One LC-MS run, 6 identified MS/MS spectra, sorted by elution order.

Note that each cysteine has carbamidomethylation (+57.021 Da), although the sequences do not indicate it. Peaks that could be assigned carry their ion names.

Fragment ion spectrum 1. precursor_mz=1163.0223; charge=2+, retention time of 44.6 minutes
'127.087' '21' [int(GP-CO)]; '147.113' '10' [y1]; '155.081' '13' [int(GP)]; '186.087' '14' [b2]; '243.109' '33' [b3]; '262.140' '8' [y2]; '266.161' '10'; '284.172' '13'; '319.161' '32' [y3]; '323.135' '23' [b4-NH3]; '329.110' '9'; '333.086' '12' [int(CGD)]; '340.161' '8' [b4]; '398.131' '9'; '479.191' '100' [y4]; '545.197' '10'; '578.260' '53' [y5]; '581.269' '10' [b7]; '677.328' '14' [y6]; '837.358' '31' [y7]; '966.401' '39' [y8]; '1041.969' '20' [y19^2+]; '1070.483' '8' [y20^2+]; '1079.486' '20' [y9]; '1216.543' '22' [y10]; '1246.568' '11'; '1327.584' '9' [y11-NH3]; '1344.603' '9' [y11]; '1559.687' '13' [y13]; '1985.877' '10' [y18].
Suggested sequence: GQGPPGSGQSQQHIECVVCGDK (0.99)
Protein's organism: Homo sapiens

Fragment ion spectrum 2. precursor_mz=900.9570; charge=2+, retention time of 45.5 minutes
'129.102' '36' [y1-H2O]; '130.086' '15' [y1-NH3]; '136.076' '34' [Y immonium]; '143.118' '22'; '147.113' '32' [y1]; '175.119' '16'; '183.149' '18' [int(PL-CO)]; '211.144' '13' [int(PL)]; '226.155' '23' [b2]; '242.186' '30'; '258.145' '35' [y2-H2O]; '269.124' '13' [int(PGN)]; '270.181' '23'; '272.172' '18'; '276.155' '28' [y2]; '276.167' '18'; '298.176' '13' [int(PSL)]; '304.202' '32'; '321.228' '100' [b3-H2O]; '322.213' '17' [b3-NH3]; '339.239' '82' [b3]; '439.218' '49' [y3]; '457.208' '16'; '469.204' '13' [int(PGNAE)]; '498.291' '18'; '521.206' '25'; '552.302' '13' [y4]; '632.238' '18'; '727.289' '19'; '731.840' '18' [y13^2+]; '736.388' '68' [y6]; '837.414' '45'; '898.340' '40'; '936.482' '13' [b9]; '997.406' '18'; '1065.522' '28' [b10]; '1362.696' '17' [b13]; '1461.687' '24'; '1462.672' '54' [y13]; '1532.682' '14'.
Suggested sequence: KPLPGNAEEQ[Deamidated]PSLYEK (0.95)
Protein's organism: Homo sapiens

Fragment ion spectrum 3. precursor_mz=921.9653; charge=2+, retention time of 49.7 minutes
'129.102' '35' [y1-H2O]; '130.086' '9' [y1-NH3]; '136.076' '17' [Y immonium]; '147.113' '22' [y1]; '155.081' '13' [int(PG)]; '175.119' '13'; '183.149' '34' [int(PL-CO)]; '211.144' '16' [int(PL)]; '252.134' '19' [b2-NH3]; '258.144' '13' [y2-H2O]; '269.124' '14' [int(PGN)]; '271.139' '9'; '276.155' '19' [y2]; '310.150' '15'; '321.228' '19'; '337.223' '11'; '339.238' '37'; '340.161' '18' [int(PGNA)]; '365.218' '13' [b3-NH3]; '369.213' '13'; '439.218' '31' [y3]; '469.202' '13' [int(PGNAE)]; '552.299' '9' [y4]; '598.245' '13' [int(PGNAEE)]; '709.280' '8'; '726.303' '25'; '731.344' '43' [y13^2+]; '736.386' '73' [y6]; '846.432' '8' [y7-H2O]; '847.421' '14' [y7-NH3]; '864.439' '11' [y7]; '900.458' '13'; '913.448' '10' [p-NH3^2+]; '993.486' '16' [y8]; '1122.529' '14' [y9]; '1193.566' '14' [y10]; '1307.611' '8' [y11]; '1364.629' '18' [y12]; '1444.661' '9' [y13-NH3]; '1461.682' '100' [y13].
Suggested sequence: [Carbamyl]-KPLPGNAEEQPSLYEK (0.99)
Protein's organism: Homo sapiens

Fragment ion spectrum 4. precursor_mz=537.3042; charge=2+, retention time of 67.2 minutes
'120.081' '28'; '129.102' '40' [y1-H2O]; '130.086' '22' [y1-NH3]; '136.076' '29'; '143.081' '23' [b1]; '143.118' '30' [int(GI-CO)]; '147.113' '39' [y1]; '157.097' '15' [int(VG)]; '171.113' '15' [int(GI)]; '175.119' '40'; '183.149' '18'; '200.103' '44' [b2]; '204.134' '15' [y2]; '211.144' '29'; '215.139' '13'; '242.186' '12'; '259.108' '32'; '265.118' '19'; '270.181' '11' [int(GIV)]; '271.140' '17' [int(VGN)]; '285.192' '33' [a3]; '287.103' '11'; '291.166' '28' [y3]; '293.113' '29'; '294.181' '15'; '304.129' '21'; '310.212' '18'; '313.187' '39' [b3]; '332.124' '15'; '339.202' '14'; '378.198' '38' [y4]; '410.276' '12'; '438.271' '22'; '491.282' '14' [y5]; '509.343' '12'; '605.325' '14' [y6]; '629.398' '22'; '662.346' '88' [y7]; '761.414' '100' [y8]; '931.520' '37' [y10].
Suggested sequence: [Carbamyl]-VGIVGNLSSGK (0.99)
Protein's organism: Homo sapiens

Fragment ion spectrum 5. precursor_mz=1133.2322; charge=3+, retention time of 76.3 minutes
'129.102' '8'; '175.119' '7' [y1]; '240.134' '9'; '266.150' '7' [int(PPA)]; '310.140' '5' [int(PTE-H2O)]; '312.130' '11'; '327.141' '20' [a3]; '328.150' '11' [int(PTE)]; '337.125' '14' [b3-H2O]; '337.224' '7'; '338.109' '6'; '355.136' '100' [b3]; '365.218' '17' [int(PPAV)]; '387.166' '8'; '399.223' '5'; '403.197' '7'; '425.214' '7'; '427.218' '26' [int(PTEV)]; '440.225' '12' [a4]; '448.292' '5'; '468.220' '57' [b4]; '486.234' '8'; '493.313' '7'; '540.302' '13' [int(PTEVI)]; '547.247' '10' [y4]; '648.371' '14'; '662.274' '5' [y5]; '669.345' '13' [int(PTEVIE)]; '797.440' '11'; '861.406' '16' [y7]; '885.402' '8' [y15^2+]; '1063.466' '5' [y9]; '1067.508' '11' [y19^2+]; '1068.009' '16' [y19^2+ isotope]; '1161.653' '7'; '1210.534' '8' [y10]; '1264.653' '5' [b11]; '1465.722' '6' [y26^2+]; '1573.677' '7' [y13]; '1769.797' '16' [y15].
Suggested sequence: [Carbamyl]-SSHLPTEVIEKPPAVPVSFEFSDAKDENER (0.90)
Protein's organism: Homo sapiens

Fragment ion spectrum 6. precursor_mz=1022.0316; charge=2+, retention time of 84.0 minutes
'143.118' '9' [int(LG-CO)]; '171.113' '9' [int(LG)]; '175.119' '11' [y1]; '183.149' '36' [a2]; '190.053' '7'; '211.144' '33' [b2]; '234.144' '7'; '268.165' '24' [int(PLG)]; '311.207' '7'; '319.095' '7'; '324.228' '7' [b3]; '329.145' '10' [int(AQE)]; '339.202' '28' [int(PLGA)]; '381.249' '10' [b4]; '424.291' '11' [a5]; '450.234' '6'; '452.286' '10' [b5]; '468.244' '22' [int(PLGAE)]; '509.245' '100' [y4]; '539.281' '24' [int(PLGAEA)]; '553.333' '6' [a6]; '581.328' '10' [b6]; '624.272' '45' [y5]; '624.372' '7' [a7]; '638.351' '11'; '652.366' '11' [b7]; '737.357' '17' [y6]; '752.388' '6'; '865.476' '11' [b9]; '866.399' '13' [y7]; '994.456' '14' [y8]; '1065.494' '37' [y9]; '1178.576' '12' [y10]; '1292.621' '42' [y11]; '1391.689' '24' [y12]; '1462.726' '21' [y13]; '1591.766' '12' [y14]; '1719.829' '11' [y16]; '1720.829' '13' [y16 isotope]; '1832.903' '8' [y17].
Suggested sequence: LPLGAEAVNIAQEIN[Deamidated]GNYR (0.99)
Protein's organism: Homo sapiens

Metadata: The sample was taken from Homo sapiens. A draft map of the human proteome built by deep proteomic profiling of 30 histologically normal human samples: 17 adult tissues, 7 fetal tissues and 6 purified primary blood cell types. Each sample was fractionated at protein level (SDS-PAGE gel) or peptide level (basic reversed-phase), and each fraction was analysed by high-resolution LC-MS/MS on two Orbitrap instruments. Sample details: clinical group: histologically normal; time: fetal; material: brain; extract: basic reversed-phase peptide fractionation; method: basic reversed-phase fractionation, LTQ Orbitrap Elite; fraction: 23. Digestion enzyme: trypsin. Fragmentation was carried out by HCD.